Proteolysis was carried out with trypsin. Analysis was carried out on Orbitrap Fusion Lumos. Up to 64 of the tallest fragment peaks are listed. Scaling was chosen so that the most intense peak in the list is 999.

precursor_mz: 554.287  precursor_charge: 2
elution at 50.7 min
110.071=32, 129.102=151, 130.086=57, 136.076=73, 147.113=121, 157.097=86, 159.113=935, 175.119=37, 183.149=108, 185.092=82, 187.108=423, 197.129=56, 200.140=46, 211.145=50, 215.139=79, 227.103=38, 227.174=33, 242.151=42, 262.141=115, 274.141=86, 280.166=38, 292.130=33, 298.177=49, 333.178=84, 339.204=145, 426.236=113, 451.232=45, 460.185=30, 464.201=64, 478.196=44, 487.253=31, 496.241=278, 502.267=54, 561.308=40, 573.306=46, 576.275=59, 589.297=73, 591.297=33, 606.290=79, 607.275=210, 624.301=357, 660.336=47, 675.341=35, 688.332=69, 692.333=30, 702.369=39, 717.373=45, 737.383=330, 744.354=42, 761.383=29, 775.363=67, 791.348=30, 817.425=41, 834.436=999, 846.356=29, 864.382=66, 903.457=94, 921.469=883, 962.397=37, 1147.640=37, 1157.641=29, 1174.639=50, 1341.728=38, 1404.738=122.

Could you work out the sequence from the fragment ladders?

With m/z 554.287 and charge 2+, the precursor has a neutral mass of 1106.559 Da.

Beginning at water plus a proton (19.018), read the y ions from the C-terminus:
y1 147.113: +128.095 = K
y2 262.141: +115.028 = D
y3 333.178: +71.037 = A
y4 496.241: +163.063 = Y
y5 624.301: +128.060 = Q
y6 737.383: +113.082 = L/I
y7 834.436: +97.053 = P
y8 921.469: +87.033 = S
Step from the final y ion to the whole peptide (MH+): 186.10 = a gap that may be W, or S + V (this step gives no order)

b ions: N-terminus first, starting mass one proton (1.007):
b2 187.108: +186.101 = a gap that may be S + V (this step gives no order)
b3 274.141: +87.033 = S

What the steps support is [186.101]SPLQYADK; they leave the rest open. L is written for L/I.

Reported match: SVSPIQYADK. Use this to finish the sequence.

186.101: SV, 186.100 by calculation
Calculated mass 1106.561 Da; observed 1106.559 Da.

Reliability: confident, 99%
Assigned peaks:
- y1-H2O, 129.102
- y1-NH3, 130.086
- imm. Y, 136.076
- y1, 147.113
- int SP-CO, 157.097
- a2, 159.113
- int PI-CO, 183.149
- int SP, 185.092
- b2, 187.108
- int PI, 211.145
- int IQ, 242.151
- y2, 262.141
- b3, 274.141
- int SPI-H2O, 280.166
- int QY, 292.130
- int SPI, 298.177
- y3, 333.178
- int PIQ, 339.204
- int SPIQ, 426.236
- int QYAD, 478.196
- y4, 496.241
- int PIQY, 502.267
- int PIQYA, 573.306
- y5-H2O, 606.290
- y5-NH3, 607.275
- y5, 624.301
- int PIQYAD, 688.332
- y6, 737.383
- y7, 834.436
- y8-H2O, 903.457
- y8, 921.469